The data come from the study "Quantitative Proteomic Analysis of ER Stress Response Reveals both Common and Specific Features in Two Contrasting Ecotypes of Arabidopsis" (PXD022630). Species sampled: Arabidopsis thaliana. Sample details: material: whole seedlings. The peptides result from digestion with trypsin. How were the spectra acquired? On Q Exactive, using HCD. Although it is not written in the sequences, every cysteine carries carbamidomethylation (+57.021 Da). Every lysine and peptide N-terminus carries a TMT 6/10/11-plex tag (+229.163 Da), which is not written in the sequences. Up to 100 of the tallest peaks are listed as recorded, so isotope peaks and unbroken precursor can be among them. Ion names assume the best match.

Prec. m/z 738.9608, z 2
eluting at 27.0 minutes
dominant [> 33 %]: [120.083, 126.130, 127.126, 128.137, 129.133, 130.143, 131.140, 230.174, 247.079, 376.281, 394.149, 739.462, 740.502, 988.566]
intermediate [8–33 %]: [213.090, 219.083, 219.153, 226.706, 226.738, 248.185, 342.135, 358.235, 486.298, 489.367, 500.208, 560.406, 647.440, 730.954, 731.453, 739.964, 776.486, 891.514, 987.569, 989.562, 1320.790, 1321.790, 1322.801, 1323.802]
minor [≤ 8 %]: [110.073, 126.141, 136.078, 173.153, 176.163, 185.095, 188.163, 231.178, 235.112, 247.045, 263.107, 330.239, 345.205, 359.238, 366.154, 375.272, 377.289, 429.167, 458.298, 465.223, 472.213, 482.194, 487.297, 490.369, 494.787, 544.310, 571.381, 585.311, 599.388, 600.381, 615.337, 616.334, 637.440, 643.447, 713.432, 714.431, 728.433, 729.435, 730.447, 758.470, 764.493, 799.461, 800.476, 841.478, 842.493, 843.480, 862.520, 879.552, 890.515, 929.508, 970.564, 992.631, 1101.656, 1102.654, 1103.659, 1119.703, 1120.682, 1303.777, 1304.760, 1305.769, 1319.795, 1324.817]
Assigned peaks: 376.28 y1 | 489.37 y2 | 764.49 y4 | 1119.70 y7 | 358.24 b1 | 486.30 b2 | 599.39 b3 | 713.43 b4 | 841.48 b5 | 988.57 b6 | 1101.66 b7 | 1102.65 y7-NH3 | 970.56 b6-H2O | 330.24 a1 | 458.30 a2 | 571.38 a3 | 730.45 precursor-NH3^2+ | 120.08 immonium F | 230.17 intact tag | 126.13 tag reporter | 127.13 tag reporter | 128.14 tag reporter | 129.13 tag reporter | 130.14 tag reporter | 131.14 tag reporter | 231.18 intact tag iso1 | 359.24 b1 iso1 | 377.29 y1 iso1 | 490.37 y2 iso1 | 989.56 b6 iso1 | 1103.66 y7-NH3 iso1
ID: QQLNQFLK (near certain, 99%)
Formula: C62[13C]8H115N15[15N]2O17 | Monoisotopic mass: 1475.8866 Da | Neutral mass: 1475.907 Da